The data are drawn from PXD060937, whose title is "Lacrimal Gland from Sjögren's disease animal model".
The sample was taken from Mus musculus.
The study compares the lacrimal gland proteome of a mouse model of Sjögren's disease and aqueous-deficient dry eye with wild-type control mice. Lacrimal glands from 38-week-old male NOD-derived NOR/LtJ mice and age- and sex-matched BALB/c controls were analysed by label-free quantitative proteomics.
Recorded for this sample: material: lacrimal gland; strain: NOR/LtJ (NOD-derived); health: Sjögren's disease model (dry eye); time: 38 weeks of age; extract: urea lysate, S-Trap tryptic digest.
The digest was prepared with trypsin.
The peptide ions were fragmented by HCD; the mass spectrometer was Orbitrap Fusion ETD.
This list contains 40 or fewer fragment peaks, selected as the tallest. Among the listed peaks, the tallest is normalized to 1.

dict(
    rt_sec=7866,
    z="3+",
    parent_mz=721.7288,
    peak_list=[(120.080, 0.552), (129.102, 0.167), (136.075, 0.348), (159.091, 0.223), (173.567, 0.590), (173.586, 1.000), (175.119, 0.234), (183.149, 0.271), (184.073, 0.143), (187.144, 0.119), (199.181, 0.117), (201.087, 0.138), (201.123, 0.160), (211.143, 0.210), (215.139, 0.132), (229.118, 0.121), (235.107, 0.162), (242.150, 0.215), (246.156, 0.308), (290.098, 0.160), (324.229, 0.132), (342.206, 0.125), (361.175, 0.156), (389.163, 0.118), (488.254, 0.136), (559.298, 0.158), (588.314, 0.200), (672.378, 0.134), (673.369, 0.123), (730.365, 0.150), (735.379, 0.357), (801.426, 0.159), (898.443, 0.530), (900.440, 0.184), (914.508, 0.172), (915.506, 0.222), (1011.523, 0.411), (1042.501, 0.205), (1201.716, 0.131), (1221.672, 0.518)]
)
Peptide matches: {"SSDVLDILVPILYFLNDAR": 0.99}
PTMs: none
Molecular formula: C100H159N23O30
Matched intensity: 51%
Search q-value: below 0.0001
Source protein: Protein HID1 (Hid1, Q8R1F6)
Position in protein: 392-410
Organism: Mus musculus
Precursor neutral mass: 2162.165 Da
Order not fixed by the main ion series: S1-D3, L5-I7, L8-V9, P10-I11, L15-D17
Identified fragments: 120.080 [immonium F] | 898.443 [y_7+] | 1221.672 [y_10+] | 1011.523 [y_8+] | 735.379 [y_6+] | 136.075 [immonium Y] | 246.156 [y_2+] | 183.149 [internal PI-CO] | 175.119 [y_1+] | 211.143 [internal PI] | 588.314 [y_5+] | 290.098 [b_3+] | 201.123 [internal LD-CO] | 361.175 [a_4+] | 730.365 [b_7+] | 324.229 [internal PIL] | 229.118 [internal LD] | 389.163 [b_4+]